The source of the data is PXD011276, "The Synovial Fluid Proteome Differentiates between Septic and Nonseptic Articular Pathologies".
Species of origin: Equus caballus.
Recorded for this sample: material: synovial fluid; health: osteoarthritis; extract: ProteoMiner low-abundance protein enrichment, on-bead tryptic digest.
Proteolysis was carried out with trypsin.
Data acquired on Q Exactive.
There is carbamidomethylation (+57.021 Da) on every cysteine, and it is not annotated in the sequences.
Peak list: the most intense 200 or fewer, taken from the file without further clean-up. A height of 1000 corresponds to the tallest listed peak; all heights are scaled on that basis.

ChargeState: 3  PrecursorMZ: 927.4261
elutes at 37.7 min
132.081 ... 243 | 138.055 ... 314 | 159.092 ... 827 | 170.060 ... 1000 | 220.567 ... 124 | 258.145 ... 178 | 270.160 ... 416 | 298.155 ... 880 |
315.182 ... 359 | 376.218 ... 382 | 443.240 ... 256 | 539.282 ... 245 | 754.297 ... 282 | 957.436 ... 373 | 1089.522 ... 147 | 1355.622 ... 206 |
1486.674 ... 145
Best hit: WKQGESFTCAVMHEAVENHYTQK
Confidence: highly likely, 90%
Calculated monoisotopic mass: 2779.2483 Da | Matched intensity: 57% | Bonds covered: 7 of 22 | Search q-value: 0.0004 | Organism: Equus caballus | Observed mass: 2779.256 Da | Order not shown by the fragments: W1-K2, G4-V11, H13-E14, A15-H19, T21-K23
Labelled peaks: y3 = 376.218, y4 = 539.282, y9 = 1089.522, y11 = 1355.622, y12 = 1486.674, b2 = 315.182, b3 = 443.240, y2-NH3 = 258.145, b2-NH3 = 298.155, imm. W = 159.092